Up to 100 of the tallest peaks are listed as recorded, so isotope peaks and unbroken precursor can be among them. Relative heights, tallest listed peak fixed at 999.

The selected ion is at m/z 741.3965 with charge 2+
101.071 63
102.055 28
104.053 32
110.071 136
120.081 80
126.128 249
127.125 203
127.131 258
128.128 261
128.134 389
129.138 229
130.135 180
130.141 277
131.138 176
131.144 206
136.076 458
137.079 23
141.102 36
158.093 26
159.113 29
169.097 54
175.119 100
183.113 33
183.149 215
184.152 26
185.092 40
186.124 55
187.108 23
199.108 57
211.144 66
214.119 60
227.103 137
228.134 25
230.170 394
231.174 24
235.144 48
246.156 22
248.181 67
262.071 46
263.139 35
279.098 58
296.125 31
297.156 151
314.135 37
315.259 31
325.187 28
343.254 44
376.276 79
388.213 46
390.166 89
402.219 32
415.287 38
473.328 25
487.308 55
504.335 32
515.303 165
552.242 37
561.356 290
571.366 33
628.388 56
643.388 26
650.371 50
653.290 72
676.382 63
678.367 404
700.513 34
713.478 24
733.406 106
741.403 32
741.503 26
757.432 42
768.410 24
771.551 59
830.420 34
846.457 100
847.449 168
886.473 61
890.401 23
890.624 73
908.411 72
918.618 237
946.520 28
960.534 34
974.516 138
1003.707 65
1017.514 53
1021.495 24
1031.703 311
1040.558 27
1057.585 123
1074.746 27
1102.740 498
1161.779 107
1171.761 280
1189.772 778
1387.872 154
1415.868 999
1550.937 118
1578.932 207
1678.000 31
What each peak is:
ion	m/z
imm. Q	101.071
reporter	126.128
reporter	127.125
reporter	127.131
reporter	128.128
reporter	128.134
reporter	129.138
reporter	130.135
reporter	130.141
reporter	131.138
reporter	131.144
imm. Y	136.076
imm. Y 13C	137.079
cleaved tag	230.170
cleaved tag 13C	231.174
y2-NH3	279.098
y2	296.125
b2	402.219
a3	487.308
b3	515.303
a4	650.371
b4	678.367
b6	846.457
a7	946.520
b7	974.516
Interpretation: [TMT6plex]-DGIYPAQLVNY
Estimated probability: 90%
Elemental formula: C66[13C]4H105N14[15N]O20
Theoretical neutral mass: 1480.7765 Da
Precursor error: +1.3 ppm
Explained intensity: 37%
Backbone bonds with an ion: 6 of 10
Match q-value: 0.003
Species: Homo sapiens
Precursor neutral mass: 1480.778 Da
Order not shown by the fragments: D1-G2, P5-A6, L8-V9, N10-Y11

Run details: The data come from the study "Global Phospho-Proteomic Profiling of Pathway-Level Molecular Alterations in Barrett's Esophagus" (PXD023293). Derived from Homo sapiens. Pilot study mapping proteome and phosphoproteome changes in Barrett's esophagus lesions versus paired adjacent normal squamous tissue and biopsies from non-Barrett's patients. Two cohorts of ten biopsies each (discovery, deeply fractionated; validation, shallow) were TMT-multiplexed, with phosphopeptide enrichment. Recorded for this sample: material: esophageal biopsy; multiplexed: Barrett's esophagus, paired adjacent normal and non-Barrett's control biopsies. Digestion was done with trypsin. These spectra were measured on Q Exactive HF-X. Fragment m/z values are singly charged equivalents where a charge could be assigned, and as recorded otherwise.